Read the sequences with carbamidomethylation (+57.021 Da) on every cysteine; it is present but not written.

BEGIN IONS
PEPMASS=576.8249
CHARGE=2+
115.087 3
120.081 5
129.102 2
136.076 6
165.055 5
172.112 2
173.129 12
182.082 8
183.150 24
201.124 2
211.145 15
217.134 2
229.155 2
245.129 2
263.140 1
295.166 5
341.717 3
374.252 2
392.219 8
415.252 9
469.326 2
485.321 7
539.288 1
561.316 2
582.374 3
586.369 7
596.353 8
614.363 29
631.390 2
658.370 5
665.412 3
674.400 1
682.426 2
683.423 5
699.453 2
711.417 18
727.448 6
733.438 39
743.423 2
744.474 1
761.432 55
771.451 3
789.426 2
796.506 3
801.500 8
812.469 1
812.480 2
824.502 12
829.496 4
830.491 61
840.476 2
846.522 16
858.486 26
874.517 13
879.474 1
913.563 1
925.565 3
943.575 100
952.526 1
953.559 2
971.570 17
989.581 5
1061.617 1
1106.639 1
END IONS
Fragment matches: 182.082: y1, 295.166: y2, 392.219: y3, 539.288: y4, 952.526: y7, 201.124: b2, 485.321: b4, 614.363: b5, 761.432: b6, 858.486: b7, 971.570: b8, 596.353: b5-H2O, 743.423: b6-H2O, 840.476: b7-H2O, 953.559: b8-H2O, 173.129: a2, 586.369: a5, 733.438: a6, 830.491: a7, 943.575: a8, 561.316: int. RKEF, 120.081: Imm-F, 136.076: Imm-Y
Rank 1: SIRKEFPLY [confident]
Formula: C55H85N13O14
Theoretical neutral mass: 1151.6339 Da
Mass error: +1.2 ppm
Matched intensity: 67%
Bond coverage: 6 of 8
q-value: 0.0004
From protein: Large ribosomal subunit protein bL9m (mrpl-9, Q95X39)
Species: Caenorhabditis elegans

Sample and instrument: Species: Caenorhabditis elegans. Conditions of this sample: strain: syp-4::ha(ie29); gfp::cosa-1(meIs8); genotype: HA-tagged SYP-4, GFP-tagged COSA-1; material: meiotic nuclei from germline; time: young adult (48 hours after L1); medium: peptone-enriched nematode growth medium with E. coli OP50; treatment: bait: anti-HA antibody (SYP-4::HA); extract: anti-HA immunoprecipitation, in-gel digestion. Protein digestion was performed with chymotrypsin.